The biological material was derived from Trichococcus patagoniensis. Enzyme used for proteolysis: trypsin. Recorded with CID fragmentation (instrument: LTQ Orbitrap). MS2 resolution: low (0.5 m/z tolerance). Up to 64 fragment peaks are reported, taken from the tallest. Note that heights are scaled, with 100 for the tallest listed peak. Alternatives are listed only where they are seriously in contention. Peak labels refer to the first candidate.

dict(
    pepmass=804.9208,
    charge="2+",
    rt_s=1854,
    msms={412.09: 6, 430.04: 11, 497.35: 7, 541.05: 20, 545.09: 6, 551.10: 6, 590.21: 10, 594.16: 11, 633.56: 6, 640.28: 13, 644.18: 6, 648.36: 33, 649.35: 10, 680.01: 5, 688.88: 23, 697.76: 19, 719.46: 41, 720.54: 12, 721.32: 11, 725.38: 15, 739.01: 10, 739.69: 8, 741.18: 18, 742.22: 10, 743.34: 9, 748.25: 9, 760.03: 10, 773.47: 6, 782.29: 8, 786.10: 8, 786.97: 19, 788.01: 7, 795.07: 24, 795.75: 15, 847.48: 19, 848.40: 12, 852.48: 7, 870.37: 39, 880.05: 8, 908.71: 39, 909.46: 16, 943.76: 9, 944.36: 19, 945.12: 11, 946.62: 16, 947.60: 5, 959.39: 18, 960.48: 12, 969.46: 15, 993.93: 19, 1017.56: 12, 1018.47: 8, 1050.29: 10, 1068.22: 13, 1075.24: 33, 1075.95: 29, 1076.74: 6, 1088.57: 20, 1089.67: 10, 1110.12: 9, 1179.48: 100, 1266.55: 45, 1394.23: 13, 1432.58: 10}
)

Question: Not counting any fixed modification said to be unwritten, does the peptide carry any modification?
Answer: Yes, it bears carbamidomethylation on C12.

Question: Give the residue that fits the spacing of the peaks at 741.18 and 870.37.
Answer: A residue mass of 129.04, that of glutamate (E), matches the observed gap of 129.19.

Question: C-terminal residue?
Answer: That is lysine (K).

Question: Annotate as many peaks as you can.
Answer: [(412.09, "b4-H2O"), (430.04, "b4"), (541.05, "y4"), (590.21, "y10++"), (640.28, "y5 or b6"), (697.76, "y12++"), (741.18, "y6"), (742.22, "y6 13C"), (748.25, "y13++"), (795.75, "parent-H2O++"), (870.37, "y7"), (969.46, "b9 or y8"), (1179.48, "y10"), (1266.55, "y11")]

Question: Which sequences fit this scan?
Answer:
  LTQSPLVETVYC(+57.02)AK (prob. 99%)

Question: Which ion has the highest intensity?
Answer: That's y10 at m/z 1179.48, in other words the last 10 residues (PLVETVYCAK), charge 1+.

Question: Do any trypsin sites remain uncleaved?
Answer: Zero missed sites.

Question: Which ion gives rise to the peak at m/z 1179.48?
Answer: The peak at m/z 1179.48 comes from y10, that is, the last 10 residues (PLVETVYCAK), charge 1+.